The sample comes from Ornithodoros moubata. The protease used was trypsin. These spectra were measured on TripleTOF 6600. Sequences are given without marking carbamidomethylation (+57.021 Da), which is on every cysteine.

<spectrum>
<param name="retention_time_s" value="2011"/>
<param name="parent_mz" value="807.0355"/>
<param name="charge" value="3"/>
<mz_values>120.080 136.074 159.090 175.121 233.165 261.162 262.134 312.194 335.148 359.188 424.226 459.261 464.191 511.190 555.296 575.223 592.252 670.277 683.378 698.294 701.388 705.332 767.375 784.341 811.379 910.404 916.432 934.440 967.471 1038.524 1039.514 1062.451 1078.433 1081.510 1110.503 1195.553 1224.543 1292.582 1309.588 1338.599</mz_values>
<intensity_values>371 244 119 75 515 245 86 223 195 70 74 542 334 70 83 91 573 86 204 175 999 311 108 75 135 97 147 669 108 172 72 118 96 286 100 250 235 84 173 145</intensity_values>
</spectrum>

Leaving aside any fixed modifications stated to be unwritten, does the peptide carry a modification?
No.

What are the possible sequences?
FLYGGCLGNQNNFQTLQECR (confident, 99%)

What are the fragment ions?
175.121  y_1+
335.148  y_2+
464.191  y_3+
592.252  y_4+
705.332  y_5+
934.440  y_7+
1081.510  y_8+
1195.553  y_9+
1309.588  y_10+
261.162  b_2+
424.226  b_3+
698.294  b_6+
811.379  b_7+
1110.503  b_10+
1224.543  b_11+
1338.599  b_12+
575.223  y_4-NH3+
916.432  y_7-H2O+
1292.582  y_10-NH3+
233.165  a_2+
120.080  immonium F
136.074  immonium Y

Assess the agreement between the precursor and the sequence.
The mass error is +0.1 ppm, as the calculated m/z is 807.0354.

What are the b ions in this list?
b2, b3, b6, b7, b10, b11 and b12.

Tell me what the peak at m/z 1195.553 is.
The ion y_9+ accounts for m/z 1195.553: the last 9 residues (NFQTLQECR), charge 1+.

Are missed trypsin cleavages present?
No, none.